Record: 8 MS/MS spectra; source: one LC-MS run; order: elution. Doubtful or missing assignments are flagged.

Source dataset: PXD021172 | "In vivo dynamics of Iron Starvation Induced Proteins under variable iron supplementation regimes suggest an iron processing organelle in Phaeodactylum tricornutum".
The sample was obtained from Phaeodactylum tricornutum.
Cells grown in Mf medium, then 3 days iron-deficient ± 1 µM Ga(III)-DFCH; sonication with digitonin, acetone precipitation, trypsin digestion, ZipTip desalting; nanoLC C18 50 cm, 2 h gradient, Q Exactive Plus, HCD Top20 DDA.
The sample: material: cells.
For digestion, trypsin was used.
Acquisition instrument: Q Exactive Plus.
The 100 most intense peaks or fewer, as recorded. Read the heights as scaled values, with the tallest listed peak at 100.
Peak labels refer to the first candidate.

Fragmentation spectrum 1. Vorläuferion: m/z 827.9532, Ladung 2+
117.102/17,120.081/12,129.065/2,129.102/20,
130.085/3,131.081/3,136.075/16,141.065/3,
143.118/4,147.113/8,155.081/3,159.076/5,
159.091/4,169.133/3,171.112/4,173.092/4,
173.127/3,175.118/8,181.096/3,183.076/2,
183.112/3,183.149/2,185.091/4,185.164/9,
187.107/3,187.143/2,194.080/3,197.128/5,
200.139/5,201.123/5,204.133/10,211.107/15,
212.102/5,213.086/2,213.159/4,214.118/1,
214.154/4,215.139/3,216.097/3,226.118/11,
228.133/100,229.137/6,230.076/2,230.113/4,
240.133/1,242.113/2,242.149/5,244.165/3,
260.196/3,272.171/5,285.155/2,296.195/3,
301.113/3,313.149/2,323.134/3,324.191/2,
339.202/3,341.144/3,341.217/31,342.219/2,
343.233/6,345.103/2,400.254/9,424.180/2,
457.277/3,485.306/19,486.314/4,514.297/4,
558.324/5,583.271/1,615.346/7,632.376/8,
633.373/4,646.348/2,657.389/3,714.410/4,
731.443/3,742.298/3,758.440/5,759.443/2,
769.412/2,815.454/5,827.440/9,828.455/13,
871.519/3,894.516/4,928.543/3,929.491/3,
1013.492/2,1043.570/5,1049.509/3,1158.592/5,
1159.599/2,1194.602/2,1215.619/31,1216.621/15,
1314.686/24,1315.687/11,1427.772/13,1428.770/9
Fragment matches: 147.11 -> y1; 343.23 -> y3; 457.28 -> y4; 558.32 -> y5; 657.39 -> y6; 758.44 -> y7; 871.52 -> y8; 1043.57 -> y9; 1158.59 -> y10; 1215.62 -> y11; 1314.69 -> y12; 1427.77 -> y13; 228.13 -> b2; 341.22 -> b3; 129.10 -> y1-H2O; 130.09 -> y1-NH3; 769.41 -> y14-H2O^2; 211.11 -> b2-NH3; 324.19 -> b3-NH3; 200.14 -> a2; 169.13 -> int PV-CO; 173.13 -> int TV-CO; 183.11 -> int TV-H2O; 185.16 -> int IV-CO; 187.14 -> int LT-CO; 197.13 -> int PV; 201.12 -> int TV; 212.10 -> int NP; 213.16 -> int IV; 214.15 -> int QI-CO; 215.14 -> int LT; 216.10 -> int TN; 242.15 -> int QI; 313.15 -> int TNP; 345.10 -> int GDD(+57.02); 229.14 -> b2 isotope; 342.22 -> b3 isotope; 759.44 -> y7 isotope; 1159.60 -> y10 isotope; 1216.62 -> y11 isotope; 1315.69 -> y12 isotope; 1428.77 -> y13 isotope
Top candidate: VQIVGDD(+57.02)LTVTNPVK
Chance of being right: 65%
Next best: something else - 35%

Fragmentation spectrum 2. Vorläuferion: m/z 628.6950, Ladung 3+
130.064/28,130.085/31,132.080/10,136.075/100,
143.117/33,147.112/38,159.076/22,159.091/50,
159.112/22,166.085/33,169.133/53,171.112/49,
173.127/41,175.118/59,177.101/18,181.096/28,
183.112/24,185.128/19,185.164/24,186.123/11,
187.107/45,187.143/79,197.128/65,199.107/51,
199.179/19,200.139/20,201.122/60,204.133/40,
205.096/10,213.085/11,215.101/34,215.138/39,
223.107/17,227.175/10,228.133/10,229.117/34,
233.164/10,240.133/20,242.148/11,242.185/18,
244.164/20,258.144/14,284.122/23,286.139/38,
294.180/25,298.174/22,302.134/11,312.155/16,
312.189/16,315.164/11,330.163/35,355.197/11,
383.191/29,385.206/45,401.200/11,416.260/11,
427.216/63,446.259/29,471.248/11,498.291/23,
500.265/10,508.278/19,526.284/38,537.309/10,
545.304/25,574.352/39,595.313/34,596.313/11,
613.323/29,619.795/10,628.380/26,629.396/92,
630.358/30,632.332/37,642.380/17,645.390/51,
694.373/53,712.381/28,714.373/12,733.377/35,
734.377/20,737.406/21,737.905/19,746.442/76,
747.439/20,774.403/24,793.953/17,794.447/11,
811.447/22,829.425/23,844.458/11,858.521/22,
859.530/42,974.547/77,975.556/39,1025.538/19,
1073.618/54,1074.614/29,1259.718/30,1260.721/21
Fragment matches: 147.11 -> y1; 446.26 -> y3; 574.35 -> y4; 645.39 -> y5; 746.44 -> y6; 859.53 -> y7; 974.55 -> y8; 1073.62 -> y9; 537.31 -> y9^2; 1259.72 -> y11; 630.36 -> y11^2; 737.41 -> y13^2; 793.95 -> y14^2; 197.13 -> b2; 298.17 -> b3; 526.28 -> b5; 712.38 -> b7; 811.45 -> b8; 1025.54 -> b10; 130.09 -> y1-NH3; 315.16 -> y2-H2O; 508.28 -> b5-H2O; 694.37 -> b7-H2O; 169.13 -> a2; 498.29 -> a5; 284.12 -> int DVS-H2O; 294.18 -> int PTI-H2O; 302.13 -> int DVS; 312.16 -> int TID-H2O; 312.19 -> int PTI; 330.16 -> int TID; 401.20 -> int DVSV; 427.22 -> int PTID; 737.91 -> y13^2 isotope; 747.44 -> y6 isotope; 975.56 -> y8 isotope; 1074.61 -> y9 isotope; 1260.72 -> y11 isotope
Top candidate: VPTIDVSVVDLTAKLE(+57.02)K
Chance of being right: 60%
Next best: VPTIDVSVVDLTAKLEK(+57.02) - 10%; something else - 30%
These differ only in where the modification sits.

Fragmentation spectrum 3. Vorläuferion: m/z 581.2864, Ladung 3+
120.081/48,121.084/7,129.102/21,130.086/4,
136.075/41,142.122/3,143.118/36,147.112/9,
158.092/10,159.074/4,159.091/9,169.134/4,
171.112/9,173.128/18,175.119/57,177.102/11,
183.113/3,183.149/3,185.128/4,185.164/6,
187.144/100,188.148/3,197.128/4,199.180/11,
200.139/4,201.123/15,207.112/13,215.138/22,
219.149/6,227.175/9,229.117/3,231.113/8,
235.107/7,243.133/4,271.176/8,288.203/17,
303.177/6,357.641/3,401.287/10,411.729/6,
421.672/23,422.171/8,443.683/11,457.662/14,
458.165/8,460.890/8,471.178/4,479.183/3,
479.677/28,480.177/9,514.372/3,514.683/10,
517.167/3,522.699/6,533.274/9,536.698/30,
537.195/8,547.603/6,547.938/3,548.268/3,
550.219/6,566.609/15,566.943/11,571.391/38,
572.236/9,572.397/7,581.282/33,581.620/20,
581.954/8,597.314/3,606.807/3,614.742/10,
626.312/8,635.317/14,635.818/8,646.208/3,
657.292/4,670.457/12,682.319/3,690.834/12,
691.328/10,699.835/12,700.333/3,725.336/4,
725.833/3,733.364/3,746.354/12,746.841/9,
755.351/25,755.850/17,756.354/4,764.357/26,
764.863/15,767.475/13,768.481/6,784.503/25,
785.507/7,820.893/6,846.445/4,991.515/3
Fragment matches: 175.12 -> y1; 288.20 -> y2; 401.29 -> y3; 514.37 -> y4; 571.39 -> y5; 670.46 -> y6; 784.50 -> y7; 533.27 -> y10^2; 606.81 -> y11^2; 635.32 -> y12^2; 699.84 -> y13^2; 764.36 -> y14^2; 820.89 -> y15^2; 547.60 -> y15^3; 215.14 -> b2; 158.09 -> y1-NH3; 271.18 -> y2-NH3; 767.48 -> y7-NH3; 626.31 -> y12-H2O^2; 690.83 -> y13-H2O^2; 755.35 -> y14-H2O^2; 197.13 -> b2-H2O; 187.14 -> a2; 581.28 -> precursor^3; 143.12 -> int GI-CO; 171.11 -> int GI; 199.18 -> int IL-CO; 227.18 -> int IL; 243.13 -> int LE; 120.08 -> immonium F; 121.08 -> immonium F isotope; 188.15 -> a2 isotope; 547.94 -> y15^3 isotope; 548.27 -> y15^3 2nd isotope; 572.40 -> y5 isotope; 581.62 -> precursor^3 isotope; 581.95 -> precursor^3 2nd isotope; 635.82 -> y12^2 isotope; 700.33 -> y13^2 isotope; 755.85 -> y14-H2O^2 isotope; 756.35 -> y14-H2O^2 2nd isotope; 764.86 -> y14^2 isotope; 768.48 -> y7-NH3 isotope; 785.51 -> y7 isotope
Top candidate: TLEEGFAGDNVGILLR + a calcium ion in place of two protons (+37.947 Da) (site open)
Chance of being right: 90%
Protein's organism: Phaeodactylum tricornutum

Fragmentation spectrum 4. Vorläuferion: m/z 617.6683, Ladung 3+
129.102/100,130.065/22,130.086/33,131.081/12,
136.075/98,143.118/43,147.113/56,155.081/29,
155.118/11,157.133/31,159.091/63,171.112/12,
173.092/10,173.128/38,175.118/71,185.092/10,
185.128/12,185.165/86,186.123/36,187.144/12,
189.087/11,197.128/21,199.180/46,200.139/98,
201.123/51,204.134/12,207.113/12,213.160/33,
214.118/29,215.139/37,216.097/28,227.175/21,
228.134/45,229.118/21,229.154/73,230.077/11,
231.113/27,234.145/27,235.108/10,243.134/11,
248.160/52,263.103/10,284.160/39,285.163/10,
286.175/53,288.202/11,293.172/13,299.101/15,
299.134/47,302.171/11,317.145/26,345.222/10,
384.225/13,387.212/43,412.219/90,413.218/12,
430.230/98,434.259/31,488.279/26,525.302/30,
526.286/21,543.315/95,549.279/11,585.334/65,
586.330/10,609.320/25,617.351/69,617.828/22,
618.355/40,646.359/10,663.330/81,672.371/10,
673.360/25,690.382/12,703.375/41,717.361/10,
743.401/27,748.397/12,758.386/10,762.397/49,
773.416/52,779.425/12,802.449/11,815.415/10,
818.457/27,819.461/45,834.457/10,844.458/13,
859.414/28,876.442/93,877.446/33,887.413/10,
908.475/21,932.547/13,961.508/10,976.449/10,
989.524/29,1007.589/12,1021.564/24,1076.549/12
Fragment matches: 147.11 -> y1; 248.16 -> y2; 434.26 -> y4; 663.33 -> y6; 762.40 -> y7; 876.44 -> y8; 989.52 -> y9; 818.46 -> y15^2; 216.10 -> b2; 317.15 -> b3; 430.23 -> b4; 543.32 -> b5; 690.38 -> b6; 129.10 -> y1-H2O; 130.09 -> y1-NH3; 859.41 -> y8-NH3; 299.13 -> b3-H2O; 412.22 -> b4-H2O; 525.30 -> b5-H2O; 672.37 -> b6-H2O; 773.42 -> b7-H2O; 844.46 -> b8-H2O; 131.08 -> a1; 286.18 -> int TAI; 413.22 -> b4-H2O isotope; 877.45 -> y8 isotope
Top candidate: (+57.02)-TGTLLFTAINVNDSVTK
Chance of being right: 55%
Next best: something else - 45%

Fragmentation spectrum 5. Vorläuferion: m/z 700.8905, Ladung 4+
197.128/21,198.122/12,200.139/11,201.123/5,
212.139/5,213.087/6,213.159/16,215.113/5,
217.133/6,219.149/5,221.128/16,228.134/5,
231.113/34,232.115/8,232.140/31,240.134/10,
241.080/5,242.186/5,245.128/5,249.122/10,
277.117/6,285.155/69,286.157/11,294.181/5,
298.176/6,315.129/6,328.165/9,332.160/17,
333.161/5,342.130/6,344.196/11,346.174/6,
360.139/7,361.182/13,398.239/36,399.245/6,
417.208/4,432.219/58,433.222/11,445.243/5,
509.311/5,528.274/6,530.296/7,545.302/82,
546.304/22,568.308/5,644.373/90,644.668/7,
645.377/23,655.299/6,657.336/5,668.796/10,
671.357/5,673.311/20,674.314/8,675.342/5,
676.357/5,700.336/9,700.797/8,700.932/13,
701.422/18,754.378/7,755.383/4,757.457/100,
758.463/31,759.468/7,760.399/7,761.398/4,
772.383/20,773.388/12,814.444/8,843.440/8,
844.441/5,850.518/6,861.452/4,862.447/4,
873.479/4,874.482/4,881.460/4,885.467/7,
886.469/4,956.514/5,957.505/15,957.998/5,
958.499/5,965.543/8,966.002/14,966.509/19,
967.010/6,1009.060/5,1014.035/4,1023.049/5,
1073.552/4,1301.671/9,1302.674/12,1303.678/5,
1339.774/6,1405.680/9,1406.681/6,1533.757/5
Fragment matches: 232.14 -> y2; 361.18 -> y3; 432.22 -> y4; 545.30 -> y5; 644.37 -> y6; 757.46 -> y7; 285.16 -> b2; 398.24 -> b3; 850.52 -> b7; 965.54 -> b8; 1339.77 -> b11; 568.31 -> b14^3; 966.00 -> b17^2; 215.11 -> y2-NH3; 528.27 -> y5-NH3; 509.31 -> b4-NH3; 843.44 -> b14-NH3^2; 957.51 -> b17-NH3^2; 1014.04 -> b18-NH3^2; 200.14 -> int NI-CO; 213.16 -> int IV; 228.13 -> int NI; 242.19 -> int IK; 249.12 -> int FE-CO; 277.12 -> int FE; 286.16 -> b2 isotope; 399.25 -> b3 isotope; 433.22 -> y4 isotope; 546.30 -> y5 isotope; 645.38 -> y6 isotope; 758.46 -> y7 isotope; 759.47 -> y7 2nd isotope; 966.51 -> b17^2 isotope; 967.01 -> b17^2 2nd isotope
Top candidate: (+57.02)-INIKPQVDKFVFESGNGIIVLAEGR
Chance of being right: 75%
Next best: something else - 25%

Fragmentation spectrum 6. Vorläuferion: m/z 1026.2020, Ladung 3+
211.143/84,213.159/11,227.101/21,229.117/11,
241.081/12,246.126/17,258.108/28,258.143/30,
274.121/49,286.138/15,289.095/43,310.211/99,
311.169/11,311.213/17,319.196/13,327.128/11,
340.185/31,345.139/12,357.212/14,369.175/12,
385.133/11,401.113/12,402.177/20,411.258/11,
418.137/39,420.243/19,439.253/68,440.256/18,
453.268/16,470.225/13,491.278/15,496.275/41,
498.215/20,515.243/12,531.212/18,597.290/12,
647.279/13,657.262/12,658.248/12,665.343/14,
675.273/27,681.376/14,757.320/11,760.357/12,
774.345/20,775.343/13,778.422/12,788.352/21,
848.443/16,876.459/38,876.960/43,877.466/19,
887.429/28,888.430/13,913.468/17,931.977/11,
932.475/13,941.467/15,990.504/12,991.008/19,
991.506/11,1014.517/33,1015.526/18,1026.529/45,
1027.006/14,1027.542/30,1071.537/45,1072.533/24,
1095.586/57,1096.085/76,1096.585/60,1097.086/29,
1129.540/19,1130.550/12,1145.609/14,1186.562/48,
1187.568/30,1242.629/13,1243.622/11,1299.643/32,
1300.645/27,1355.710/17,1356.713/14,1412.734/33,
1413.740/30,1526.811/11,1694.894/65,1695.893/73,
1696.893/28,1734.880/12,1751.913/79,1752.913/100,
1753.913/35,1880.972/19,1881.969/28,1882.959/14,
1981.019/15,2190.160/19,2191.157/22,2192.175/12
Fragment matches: 319.20 -> y3; 420.24 -> y4; 491.28 -> y5; 913.47 -> y8; 1014.52 -> y9; 1071.54 -> y10; 1186.56 -> y11; 1299.64 -> y12; 1412.73 -> y13; 1751.91 -> y16; 876.46 -> y16^2; 1880.97 -> y17; 990.50 -> y18^2; 2190.16 -> y20; 1095.59 -> y20^2; 274.12 -> b2; 402.18 -> b3; 675.27 -> b6; 788.35 -> b7; 887.43 -> b8; 1734.88 -> y16-NH3; 931.98 -> y17-H2O^2; 657.26 -> b6-H2O; 658.25 -> b6-NH3; 246.13 -> a2; 647.28 -> a6; 760.36 -> a7; 258.14 -> int SGL; 286.14 -> int IDG; 310.21 -> int LVP; 327.13 -> int QES-H2O; 340.19 -> int PEI; 345.14 -> int QES; 357.21 -> int SGLV; 418.14 -> int C(+57.02)QE; 439.25 -> int PIVE; 453.27 -> int PEIL; 665.34 -> int PIVEPE; 681.38 -> int PEILID; 311.21 -> int LVP isotope; 440.26 -> int PIVE isotope; 876.96 -> y16^2 isotope; 877.47 -> y16^2 2nd isotope; 888.43 -> b8 isotope; 932.48 -> y17-H2O^2 isotope; 991.01 -> y18^2 isotope; 991.51 -> y18^2 2nd isotope; 1015.53 -> y9 isotope; 1072.53 -> y10 isotope; 1096.09 -> y20^2 isotope; 1096.59 -> y20^2 2nd isotope; 1097.09 -> y20^2 3rd isotope; 1187.57 -> y11 isotope; 1300.65 -> y12 isotope; 1413.74 -> y13 isotope; 1752.91 -> y16 isotope; 1753.91 -> y16 2nd isotope; 1881.97 -> y17 isotope; 1882.96 -> y17 2nd isotope; 2191.16 -> y20 isotope; 2192.18 -> y20 2nd isotope
Top candidate: IC(+57.02)QESGLVPIVEPEILIDGTH(+57.02)DLATTAK
Chance of being right: 50%
Next best: IC(+57.02)QESGLVPIVEPEILIDGTHD(+57.02)LATTAK - 25%; something else - 25%
These differ only in where the modification sits.

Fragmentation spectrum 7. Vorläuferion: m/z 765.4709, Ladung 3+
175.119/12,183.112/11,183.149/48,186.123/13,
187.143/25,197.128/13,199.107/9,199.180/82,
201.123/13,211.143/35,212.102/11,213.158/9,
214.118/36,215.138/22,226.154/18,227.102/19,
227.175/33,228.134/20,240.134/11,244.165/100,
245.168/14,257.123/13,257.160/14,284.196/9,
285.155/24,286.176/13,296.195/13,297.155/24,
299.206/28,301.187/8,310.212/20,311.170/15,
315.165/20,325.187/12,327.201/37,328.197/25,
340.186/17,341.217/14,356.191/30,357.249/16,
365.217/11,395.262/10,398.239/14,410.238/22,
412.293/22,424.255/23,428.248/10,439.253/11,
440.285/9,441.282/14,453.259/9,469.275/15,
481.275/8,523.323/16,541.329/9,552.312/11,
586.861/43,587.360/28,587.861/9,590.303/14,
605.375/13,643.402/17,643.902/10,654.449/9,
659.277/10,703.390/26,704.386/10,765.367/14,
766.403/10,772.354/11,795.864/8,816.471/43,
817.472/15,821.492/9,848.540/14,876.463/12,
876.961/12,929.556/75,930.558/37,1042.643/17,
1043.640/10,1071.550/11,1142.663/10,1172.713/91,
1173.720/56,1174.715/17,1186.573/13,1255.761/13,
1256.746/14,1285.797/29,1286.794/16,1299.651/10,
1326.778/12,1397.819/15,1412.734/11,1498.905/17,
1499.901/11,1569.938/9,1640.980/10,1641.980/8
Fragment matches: 244.17 -> y2; 357.25 -> y3; 654.45 -> y6; 848.54 -> y7; 1172.71 -> y10; 586.86 -> y10^2; 1285.80 -> y11; 643.40 -> y11^2; 1498.91 -> y14; 1569.94 -> y15; 1640.98 -> y16; 227.18 -> b2; 284.20 -> b3; 341.22 -> b4; 440.29 -> b5; 541.33 -> b6; 226.15 -> y2-H2O; 523.32 -> b6-H2O; 199.18 -> a2; 412.29 -> a5; 214.12 -> int GGV; 228.13 -> int LGG; 257.12 -> int AAGG; 285.16 -> int AGGV; 286.18 -> int TIA; 310.21 -> int VLP; 315.17 -> int GGVT; 325.19 -> int LPN; 327.20 -> int LGGV; 424.26 -> int VLPN; 590.30 -> int PNIH(+57.02)A; 703.39 -> int PNIH(+57.02)AI; 245.17 -> y2 isotope; 587.36 -> y10^2 isotope; 587.86 -> y10^2 2nd isotope; 643.90 -> y11^2 isotope; 704.39 -> int PNIH(+57.02)AI isotope; 1173.72 -> y10 isotope; 1174.72 -> y10 2nd isotope; 1286.79 -> y11 isotope; 1499.90 -> y14 isotope; 1641.98 -> y16 isotope
Top candidate: LLGGVTIAAGGVLPNIH(+57.02)AILLPK
Chance of being right: 90%
Molecular formula: C107H184N28O27
Protein's organism: Phaeodactylum tricornutum
Stretches of unproven order: G10-V12, P14-I16, A18-L20, P22-K23

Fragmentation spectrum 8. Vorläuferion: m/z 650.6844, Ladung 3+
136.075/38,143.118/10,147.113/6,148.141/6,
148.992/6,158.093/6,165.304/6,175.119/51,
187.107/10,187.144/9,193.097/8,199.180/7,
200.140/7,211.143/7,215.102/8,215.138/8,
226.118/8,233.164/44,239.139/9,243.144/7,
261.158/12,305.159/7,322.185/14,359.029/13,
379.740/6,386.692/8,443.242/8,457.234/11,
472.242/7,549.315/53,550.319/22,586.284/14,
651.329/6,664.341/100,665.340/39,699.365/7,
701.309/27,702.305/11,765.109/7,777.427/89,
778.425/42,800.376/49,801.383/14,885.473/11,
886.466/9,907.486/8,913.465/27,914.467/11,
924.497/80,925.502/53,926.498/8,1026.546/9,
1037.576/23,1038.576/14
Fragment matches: 175.12 -> y1; 322.19 -> y2; 549.32 -> y4; 664.34 -> y5; 777.43 -> y6; 924.50 -> y7; 1037.58 -> y8; 215.10 -> b2; 586.28 -> b5; 701.31 -> b6; 800.38 -> b7; 913.47 -> b8; 457.23 -> b8^2; 1026.55 -> b9; 158.09 -> y1-NH3; 305.16 -> y2-NH3; 187.11 -> a2; 233.16 -> int LF-CO; 261.16 -> int LF; 550.32 -> y4 isotope; 665.34 -> y5 isotope; 702.31 -> b6 isotope; 778.43 -> y6 isotope; 801.38 -> b7 isotope; 914.47 -> b8 isotope; 925.50 -> y7 isotope; 926.50 -> y7 2nd isotope; 1038.58 -> y8 isotope
Top candidate: DVN(+0.98)KQDVLLFIDNIFR
Chance of being right: 90%
Next best: DVNKQ(+0.98)DVLLFIDNIFR - 10%
These differ only in where the modification sits.
Molecular formula: C89H140N22O27
Protein's organism: Phaeodactylum tricornutum
Stretches of unproven order: D1-V2, N3-Q5, N13-I14